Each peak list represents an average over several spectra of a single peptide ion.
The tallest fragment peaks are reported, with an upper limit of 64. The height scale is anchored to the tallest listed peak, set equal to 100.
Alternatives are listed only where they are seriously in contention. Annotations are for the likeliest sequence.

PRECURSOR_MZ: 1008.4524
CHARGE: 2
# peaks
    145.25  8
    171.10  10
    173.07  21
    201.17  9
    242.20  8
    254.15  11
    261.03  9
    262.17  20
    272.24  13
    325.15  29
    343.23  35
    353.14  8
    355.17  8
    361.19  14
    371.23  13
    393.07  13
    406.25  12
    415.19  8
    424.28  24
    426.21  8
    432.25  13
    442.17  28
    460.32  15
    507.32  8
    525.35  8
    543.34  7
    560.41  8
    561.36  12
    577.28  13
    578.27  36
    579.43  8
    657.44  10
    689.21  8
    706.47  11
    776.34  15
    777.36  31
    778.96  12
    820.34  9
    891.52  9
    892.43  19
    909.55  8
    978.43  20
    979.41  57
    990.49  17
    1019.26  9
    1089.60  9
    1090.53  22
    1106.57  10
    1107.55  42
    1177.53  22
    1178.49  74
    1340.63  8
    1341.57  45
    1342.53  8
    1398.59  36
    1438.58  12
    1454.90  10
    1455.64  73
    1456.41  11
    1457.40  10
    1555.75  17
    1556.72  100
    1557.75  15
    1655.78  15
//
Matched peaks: 262.17 (y2); 393.07 (y3); 578.27 (y5); 706.47 (y6); 777.36 (y7); 892.43 (y8); 979.41 (y9); 1107.55 (y10); 1178.49 (y11); 1341.57 (y12); 1398.59 (y13); 1455.64 (y14); 1556.72 (y15); 778.96 (y15++); 1655.78 (y16); 173.07 (b2); 361.19 (b4); 460.32 (b5); 561.36 (b6); 909.55 (b10); 560.41 (y5-H2O); 689.21 (y6-NH3); 1090.53 (y10-NH3); 242.20 (b3-H2O); 343.23 (b4-H2O); 442.17 (b5-H2O); 543.34 (b6-H2O); 657.44 (b8-H2O); 820.34 (b9-H2O); 891.52 (b10-H2O); 1106.57 (b12-H2O); 145.25 (a2); 432.25 (a5); 1438.58 (b15 or y14-NH3); 579.43 (y5 isotope); 1342.53 (y12 isotope); 1557.75 (y15 isotope)
Best hit: ATSTVTGGYAQSDAQGQMN(+0.98)K
Conf.: high
Theoretical neutral mass: 2014.8902 Da
Species: Escherichia coli
Order not fixed by the main ion series: A1-T2, S3-T4, G16-Q17, N19-K20

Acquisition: Derived from Escherichia coli. Fragmentation | HCD. Fragment tolerance: 0.5 m/z.